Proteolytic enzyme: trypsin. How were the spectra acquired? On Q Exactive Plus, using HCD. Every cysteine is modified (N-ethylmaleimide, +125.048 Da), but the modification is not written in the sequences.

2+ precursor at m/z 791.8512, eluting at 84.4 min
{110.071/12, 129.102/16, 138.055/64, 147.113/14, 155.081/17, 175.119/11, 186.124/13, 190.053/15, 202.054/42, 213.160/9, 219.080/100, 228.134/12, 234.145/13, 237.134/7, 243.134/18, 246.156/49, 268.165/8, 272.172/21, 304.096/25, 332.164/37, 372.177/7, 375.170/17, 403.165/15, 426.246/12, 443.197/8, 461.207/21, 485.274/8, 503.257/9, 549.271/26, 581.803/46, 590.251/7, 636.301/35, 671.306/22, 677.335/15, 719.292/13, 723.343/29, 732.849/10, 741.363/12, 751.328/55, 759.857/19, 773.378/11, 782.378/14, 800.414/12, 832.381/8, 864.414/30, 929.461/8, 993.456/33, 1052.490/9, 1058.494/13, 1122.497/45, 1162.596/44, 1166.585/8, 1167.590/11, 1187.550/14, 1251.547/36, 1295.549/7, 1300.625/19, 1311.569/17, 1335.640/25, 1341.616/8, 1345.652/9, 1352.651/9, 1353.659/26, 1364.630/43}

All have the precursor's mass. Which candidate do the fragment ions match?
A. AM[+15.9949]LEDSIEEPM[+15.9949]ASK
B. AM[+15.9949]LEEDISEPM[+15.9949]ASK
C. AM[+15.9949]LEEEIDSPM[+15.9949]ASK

C, AM[+15.9949]LEEEIDSPM[+15.9949]ASK. Matched fragment ions of the b and y series: 9 for A, 11 for B and 16 for C.

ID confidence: confident
Fragment assignments: y1 (147.113) | y2 (234.145) | y5 (549.271) | y6 (636.301) | y7 (751.328) | y8 (864.414) | y9 (993.456) | y10 (1122.497) | y11 (1251.547) | y12 (1364.630) | b2 (219.080) | b3 (332.164) | b4 (461.207) | b5 (590.251) | b6 (719.292) | b7 (832.381) | y1-H2O (129.102) | y5-CH4SO (485.274) | y8-CH4SO (800.414) | y9-CH4SO (929.461) | y10-CH4SO (1058.494) | y11-CH4SO (1187.550) | y12-CH4SO (1300.625) | b2-CH4SO (155.081) | b3-CH4SO (268.165) | b4-H2O (443.197) | precursor-CH4SO++ (759.857) | internal LEE (372.177) | internal SPM[+15.9949]A (403.165)